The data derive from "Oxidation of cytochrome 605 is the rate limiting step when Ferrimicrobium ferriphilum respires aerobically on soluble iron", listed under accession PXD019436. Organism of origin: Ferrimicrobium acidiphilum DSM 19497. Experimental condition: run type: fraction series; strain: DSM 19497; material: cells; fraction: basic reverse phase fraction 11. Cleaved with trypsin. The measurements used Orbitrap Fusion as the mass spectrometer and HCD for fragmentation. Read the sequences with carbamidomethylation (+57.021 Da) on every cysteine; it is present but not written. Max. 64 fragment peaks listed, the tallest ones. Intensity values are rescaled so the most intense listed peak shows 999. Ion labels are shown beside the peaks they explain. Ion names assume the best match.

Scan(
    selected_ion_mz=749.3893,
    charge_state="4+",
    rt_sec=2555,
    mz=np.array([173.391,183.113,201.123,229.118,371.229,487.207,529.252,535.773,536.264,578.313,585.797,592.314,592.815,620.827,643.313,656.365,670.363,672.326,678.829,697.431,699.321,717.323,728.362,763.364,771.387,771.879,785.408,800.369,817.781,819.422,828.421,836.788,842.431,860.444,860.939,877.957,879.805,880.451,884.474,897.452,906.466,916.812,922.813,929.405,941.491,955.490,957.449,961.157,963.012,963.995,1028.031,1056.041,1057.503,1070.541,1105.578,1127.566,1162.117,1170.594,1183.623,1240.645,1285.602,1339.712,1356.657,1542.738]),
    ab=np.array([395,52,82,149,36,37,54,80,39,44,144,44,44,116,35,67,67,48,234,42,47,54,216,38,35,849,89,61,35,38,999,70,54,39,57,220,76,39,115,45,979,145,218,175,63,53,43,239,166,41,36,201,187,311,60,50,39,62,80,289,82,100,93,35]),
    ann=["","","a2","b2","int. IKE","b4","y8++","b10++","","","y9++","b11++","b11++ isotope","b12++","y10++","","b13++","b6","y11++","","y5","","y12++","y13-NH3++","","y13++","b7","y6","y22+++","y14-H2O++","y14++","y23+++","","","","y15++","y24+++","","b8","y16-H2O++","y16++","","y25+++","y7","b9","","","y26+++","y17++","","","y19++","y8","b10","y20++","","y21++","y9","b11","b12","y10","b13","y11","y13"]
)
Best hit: LDEEGKLVGELGVLSVADIKETYETMR
How sure: 99%
Elemental formula: C130H216N32O46S | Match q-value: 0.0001 | Protein: 2-oxoisovalerate dehydrogenase subunit alpha (bkdA, A0A0D8FVA3) | Protein's organism: Ferrimicrobium acidiphilum | Neutral mass: 2993.528 Da | Order not fixed by the main ion series: Y23-R27